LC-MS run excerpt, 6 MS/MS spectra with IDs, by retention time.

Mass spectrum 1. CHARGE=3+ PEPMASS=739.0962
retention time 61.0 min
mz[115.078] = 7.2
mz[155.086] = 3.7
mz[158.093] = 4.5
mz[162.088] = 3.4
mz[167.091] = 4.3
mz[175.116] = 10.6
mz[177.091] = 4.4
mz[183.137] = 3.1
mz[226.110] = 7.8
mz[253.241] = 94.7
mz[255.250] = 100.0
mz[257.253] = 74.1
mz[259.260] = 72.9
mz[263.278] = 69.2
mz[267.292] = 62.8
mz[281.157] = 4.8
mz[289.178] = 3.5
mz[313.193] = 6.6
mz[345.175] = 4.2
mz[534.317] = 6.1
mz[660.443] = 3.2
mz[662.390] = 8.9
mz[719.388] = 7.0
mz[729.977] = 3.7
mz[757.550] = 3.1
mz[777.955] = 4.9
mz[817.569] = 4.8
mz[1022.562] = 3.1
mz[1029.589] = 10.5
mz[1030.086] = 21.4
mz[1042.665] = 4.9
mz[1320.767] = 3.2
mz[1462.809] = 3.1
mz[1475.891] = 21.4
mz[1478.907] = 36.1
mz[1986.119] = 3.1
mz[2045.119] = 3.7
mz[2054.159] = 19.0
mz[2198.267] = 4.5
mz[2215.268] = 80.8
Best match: [TMTpro]-GATQGPSAGAAPQPIK[TMTpro]R (0.90)
Explained intensity: 16% | Stretches of unproven order: G1-T3, P6-A11, P12-Q13, P14-K16
Peaks accounted for:
| m/z | ion |
|---|---|
| 158.093 | y1-17 |
| 175.116 | y1 |
| 534.317 | b3 |
| 662.390 | b4 |
| 719.388 | b5 |
| 817.569 | y4 |
| 1042.665 | y6 |
| 2215.268 | precursor |

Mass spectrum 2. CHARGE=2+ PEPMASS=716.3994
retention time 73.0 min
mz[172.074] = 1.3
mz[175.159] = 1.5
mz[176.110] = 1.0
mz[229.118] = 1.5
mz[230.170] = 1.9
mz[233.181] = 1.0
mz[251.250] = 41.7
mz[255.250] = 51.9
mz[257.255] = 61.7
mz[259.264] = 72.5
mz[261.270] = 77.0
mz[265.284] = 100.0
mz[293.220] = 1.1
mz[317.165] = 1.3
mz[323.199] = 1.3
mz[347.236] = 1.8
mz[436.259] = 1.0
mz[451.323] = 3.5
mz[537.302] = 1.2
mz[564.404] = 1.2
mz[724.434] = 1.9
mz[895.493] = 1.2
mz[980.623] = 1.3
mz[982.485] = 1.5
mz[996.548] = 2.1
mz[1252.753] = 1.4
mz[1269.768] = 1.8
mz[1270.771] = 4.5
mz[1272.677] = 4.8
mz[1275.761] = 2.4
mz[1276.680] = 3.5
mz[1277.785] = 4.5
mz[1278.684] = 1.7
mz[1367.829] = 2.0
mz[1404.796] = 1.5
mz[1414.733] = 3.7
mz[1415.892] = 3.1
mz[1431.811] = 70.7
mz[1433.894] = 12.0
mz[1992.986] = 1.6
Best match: [TMTpro]-MTGNC[Carbamidomethyl]LK[TMTpro] (0.85) / [TMTpro]-MTNGC[Carbamidomethyl]LK[TMTpro] (0.05)
More than one sequence is compatible with the scan.
Explained intensity: 2% | Taxon: Cricetulus griseus | Stretches of unproven order: G3-N4
Peaks accounted for (first sequence):
| m/z | ion |
|---|---|
| 436.259 | b1 |
| 451.323 | y1 |
| 537.302 | b2 |
| 564.404 | y2 |
| 724.434 | y3 |
| 895.493 | y5 |
| 996.548 | y6 |

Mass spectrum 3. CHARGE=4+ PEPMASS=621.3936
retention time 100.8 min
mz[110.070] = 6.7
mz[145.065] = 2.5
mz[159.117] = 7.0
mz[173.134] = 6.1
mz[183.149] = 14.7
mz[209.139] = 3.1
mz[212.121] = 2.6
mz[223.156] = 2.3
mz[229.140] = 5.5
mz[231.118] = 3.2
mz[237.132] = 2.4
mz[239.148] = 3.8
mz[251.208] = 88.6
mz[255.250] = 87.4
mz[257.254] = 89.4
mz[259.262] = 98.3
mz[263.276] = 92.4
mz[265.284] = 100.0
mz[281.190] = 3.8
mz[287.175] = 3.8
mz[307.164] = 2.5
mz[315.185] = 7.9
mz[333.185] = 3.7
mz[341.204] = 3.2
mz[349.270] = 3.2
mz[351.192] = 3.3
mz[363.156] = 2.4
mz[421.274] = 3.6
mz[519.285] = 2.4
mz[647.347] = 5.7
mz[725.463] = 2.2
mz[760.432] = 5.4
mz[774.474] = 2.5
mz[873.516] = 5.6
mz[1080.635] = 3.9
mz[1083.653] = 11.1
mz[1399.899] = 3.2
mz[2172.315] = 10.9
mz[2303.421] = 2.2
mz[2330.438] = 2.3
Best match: [TMTpro]-K[TMTpro]TEK[TMTpro]PLILQSLGSR (0.90)
Explained intensity: 5% | Taxon: Cricetulus griseus | Stretches of unproven order: K1-K4, P5-L6, S10-R14
Peaks accounted for:
| m/z | ion |
|---|---|
| 519.285 | y5 |
| 647.347 | y6 |
| 760.432 | y7 |
| 873.516 | y8 |
| 1083.653 | y10 |
| 1399.899 | b4 |

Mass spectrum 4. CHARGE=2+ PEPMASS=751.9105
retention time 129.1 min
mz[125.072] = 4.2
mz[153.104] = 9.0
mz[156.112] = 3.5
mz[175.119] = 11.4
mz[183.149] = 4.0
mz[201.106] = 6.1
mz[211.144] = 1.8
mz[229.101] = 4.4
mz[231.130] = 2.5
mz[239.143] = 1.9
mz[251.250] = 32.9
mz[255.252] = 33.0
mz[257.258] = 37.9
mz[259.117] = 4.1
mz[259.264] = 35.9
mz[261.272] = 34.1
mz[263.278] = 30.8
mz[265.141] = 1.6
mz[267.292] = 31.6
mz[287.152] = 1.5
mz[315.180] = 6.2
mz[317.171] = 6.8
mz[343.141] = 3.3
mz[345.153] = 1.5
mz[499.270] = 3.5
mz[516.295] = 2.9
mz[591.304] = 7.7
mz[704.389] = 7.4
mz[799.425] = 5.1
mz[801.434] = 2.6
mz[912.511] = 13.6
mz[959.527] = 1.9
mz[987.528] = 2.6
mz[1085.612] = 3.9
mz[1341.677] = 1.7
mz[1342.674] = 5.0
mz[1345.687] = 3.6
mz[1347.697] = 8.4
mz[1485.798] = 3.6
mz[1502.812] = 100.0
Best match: [TMTpro]-NGDLPWPMLR (0.90)
Explained intensity: 33% | Taxon: Cricetulus griseus | Stretches of unproven order: N1-D3, P7-L9
Peaks accounted for:
| m/z | ion |
|---|---|
| 175.119 | y1 |
| 499.270 | y4-17 |
| 516.295 | y4 |
| 591.304 | b3 |
| 704.389 | b4 |
| 799.425 | y6 |
| 801.434 | b5 |
| 912.511 | y7 |
| 959.527 | a6 |
| 987.528 | b6 |
| 1502.812 | precursor |

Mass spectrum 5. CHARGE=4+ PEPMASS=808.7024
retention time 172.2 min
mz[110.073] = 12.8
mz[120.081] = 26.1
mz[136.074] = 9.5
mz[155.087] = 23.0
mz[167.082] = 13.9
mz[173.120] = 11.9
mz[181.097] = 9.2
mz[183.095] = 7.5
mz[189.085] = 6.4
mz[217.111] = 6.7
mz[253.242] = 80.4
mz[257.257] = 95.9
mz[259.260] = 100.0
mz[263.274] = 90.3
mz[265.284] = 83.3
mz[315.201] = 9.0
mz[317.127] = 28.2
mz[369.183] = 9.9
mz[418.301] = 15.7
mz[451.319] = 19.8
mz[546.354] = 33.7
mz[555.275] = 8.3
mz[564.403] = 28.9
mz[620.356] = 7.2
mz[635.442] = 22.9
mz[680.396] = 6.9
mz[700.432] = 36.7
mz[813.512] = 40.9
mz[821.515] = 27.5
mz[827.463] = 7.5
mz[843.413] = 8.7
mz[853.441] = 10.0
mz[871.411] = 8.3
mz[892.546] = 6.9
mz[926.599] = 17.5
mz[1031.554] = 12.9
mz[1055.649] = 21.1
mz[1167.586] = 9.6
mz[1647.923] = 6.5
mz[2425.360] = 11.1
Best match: [TMTpro]-LQPGLLEPSELQGMGALEATAWALK[TMTpro] (0.90)
Explained intensity: 33% | Taxon: Cricetulus griseus | Stretches of unproven order: P3-G4, P8-T20
Peaks accounted for:
| m/z | ion |
|---|---|
| 317.127 | int. QGM |
| 418.301 | b1 |
| 451.319 | y1 |
| 546.354 | b2 |
| 555.275 | int. PSELQ |
| 564.403 | y2 |
| 635.442 | y3 |
| 680.396 | y10-18(2+) |
| 700.432 | b4 |
| 813.512 | b5 |
| 821.515 | y4 |
| 892.546 | y5 |
| 926.599 | b6 |
| 1031.554 | y17-18(2+) |
| 1055.649 | b7 |

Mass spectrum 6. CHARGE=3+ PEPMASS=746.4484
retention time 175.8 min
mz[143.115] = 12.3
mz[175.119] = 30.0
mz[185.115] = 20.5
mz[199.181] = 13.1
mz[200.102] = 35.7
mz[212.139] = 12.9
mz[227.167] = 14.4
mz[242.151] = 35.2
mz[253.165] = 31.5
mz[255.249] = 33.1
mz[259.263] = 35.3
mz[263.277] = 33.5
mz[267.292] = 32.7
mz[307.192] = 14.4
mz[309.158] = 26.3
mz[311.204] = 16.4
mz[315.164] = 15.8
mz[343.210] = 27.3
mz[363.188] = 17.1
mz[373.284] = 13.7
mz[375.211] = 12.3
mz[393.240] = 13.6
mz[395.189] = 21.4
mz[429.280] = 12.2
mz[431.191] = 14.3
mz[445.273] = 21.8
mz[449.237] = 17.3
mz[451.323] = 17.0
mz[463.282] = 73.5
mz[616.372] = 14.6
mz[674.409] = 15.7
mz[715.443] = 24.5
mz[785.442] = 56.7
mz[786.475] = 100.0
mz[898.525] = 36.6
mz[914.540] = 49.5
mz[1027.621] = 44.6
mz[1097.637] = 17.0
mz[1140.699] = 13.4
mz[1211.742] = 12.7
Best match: [TMTpro]-ASPPQLQALLQAVNTLLR (0.99)
Explained intensity: 55% | Stretches of unproven order: A1-S2, P3-Q5, N14-L17
Peaks accounted for:
| m/z | ion |
|---|---|
| 175.119 | y1 |
| 200.102 | int. QA |
| 242.151 | int. QL |
| 315.164 | int. VNT |
| 445.273 | b2-18 |
| 463.282 | b2 |
| 616.372 | y5 |
| 715.443 | y6 |
| 785.442 | b5 |
| 786.475 | y7 |
| 898.525 | b6 |
| 914.540 | y8 |
| 1027.621 | y9 |
| 1097.637 | b8 |
| 1140.699 | y10 |
| 1211.742 | y11 |

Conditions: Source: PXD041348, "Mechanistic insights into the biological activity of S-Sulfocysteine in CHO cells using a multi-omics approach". The sample material stems from Cricetulus griseus. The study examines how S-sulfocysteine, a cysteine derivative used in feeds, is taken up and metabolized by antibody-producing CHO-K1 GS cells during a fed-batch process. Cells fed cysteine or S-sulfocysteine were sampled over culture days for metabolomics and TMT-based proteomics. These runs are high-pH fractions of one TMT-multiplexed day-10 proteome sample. Recorded for this sample: run type: fraction series; strain: CHO-K1 GS; material: cells; extract: tryptic peptides, high pH reversed-phase fraction; fraction: fraction 4. The sample was digested using trypsin. The mass spectrometer was timsTOF Pro.